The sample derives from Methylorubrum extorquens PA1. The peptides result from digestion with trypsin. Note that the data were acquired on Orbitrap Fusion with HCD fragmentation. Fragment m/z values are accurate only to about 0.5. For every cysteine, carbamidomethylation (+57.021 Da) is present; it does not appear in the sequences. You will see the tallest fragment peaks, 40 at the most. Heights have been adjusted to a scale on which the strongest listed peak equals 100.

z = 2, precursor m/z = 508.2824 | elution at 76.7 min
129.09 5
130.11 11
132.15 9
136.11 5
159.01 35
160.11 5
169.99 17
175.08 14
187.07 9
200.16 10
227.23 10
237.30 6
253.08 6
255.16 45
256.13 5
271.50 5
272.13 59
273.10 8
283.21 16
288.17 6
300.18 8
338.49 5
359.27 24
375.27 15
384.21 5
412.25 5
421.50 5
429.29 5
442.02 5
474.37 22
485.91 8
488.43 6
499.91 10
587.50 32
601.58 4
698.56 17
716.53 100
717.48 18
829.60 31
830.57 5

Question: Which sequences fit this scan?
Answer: WLELDALR, firm

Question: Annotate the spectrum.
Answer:
y1 175.08
a2 272.13
b2-17 283.21
y2 288.17
b2 300.18
y3 359.27
b3 429.29
y4 474.37
y5 587.50
y6-18 698.56
y6 716.53
y6 13C 717.48
y7 829.60
y7 13C 830.57